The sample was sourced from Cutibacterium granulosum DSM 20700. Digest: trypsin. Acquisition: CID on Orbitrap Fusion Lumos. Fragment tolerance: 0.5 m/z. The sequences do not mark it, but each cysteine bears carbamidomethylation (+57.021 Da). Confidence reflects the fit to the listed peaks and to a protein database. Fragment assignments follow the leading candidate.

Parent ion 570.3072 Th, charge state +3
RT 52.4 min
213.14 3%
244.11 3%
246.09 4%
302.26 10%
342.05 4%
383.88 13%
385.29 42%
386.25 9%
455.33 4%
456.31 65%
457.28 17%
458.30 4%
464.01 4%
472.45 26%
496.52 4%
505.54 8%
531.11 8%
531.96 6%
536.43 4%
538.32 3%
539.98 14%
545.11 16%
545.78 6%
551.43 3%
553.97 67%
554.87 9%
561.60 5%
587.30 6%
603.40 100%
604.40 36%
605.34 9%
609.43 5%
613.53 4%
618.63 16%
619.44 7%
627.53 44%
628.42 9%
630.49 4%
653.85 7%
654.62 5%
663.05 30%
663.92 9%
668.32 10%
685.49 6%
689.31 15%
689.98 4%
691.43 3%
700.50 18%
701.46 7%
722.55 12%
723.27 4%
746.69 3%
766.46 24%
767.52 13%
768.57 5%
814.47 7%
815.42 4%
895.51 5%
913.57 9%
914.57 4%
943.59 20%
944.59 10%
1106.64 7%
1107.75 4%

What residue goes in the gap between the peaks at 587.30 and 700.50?
Observed 113.20, residue mass 113.08, matched to leucine or isoleucine (L/I).

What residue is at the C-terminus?
R, arginine.

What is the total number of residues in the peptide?
Residue count: 14.

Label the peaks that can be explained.
y3 +PIR (385.29); y4 +A (456.31); y5 +F (603.40); y5^2 (302.26); y6 +Y (766.46); y6^2 (383.88); y7 +E (895.51); y8^2 +N (505.54); b5 (587.30); b6 +L (700.50); b7 +N (814.47); b8 +E (943.59); b8^2 (472.45); b9 +Y (1106.64); b9^2 (553.97); b10^2 +F (627.53); b11^2 +A (663.05); b11-H2O^2 (653.85); y3 isotope (386.25); y4 isotope (457.28); y5 isotope (604.40); b6 isotope (701.46); y6 isotope (767.52); b7 isotope (815.42); b8 isotope (944.59); b9 isotope (1107.75)

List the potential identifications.
1) RLTESLNEYFAPIR, probability 0.99

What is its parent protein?
Tryptophan--tRNA ligase (H641_02257, U1GM88), residues 359 to 372 (other genes whose proteins hold it: 2).